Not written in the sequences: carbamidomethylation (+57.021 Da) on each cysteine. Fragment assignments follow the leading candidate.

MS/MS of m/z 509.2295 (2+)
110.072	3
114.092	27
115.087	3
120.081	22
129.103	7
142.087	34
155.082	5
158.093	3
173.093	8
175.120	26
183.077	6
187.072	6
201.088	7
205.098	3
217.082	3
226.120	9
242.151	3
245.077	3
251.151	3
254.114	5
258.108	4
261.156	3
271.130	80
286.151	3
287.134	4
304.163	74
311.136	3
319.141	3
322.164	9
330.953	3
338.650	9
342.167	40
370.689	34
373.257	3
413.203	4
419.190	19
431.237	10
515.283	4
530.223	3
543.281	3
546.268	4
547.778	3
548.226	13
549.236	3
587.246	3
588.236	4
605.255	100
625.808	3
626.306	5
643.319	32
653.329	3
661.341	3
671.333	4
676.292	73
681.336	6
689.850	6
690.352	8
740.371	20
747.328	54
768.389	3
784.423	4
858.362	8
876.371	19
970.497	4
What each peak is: 175.12 (y1 +R) | 304.16 (y2 +E) | 419.19 (y3 +D) | 605.26 (y5 +GE) | 676.29 (y6 +A) | 338.65 (y6++) | 747.33 (y7 +A) | 876.37 (y8 +E) | 142.09 (b1 +(+42.01)-V) | 271.13 (b2 +E) | 342.17 (b3 +A) | 413.20 (b4 +A) | 158.09 (y1-NH3) | 286.15 (y2-H2O) | 287.13 (y2-NH3) | 530.22 (y4-H2O) | 587.25 (y5-H2O) | 858.36 (y8-H2O) | 114.09 (a1) | 173.09 (int. EA-CO) | 183.08 (int. EA-H2O) | 187.07 (int. GE) | 201.09 (int. EA) | 217.08 (int. ED-CO) | 245.08 (int. ED) | 258.11 (int. AGE)
Proposed peptides: {"(+42.01)-VEAAGEDER": "99%"}
Formula: C40H64N12O19
Calculated monoisotopic mass: 1016.4411 Da
Precursor mass error: +3.3 ppm
Matched intensity: 70%
Protein match: Splicing factor 3B subunit 3 (SF3B3, Q15393)
Neutral mass: 1016.444 Da
Residues the ladder does not order: G5-E6

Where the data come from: Sampled organism(s): Homo sapiens. Peptide fragmentation: HCD.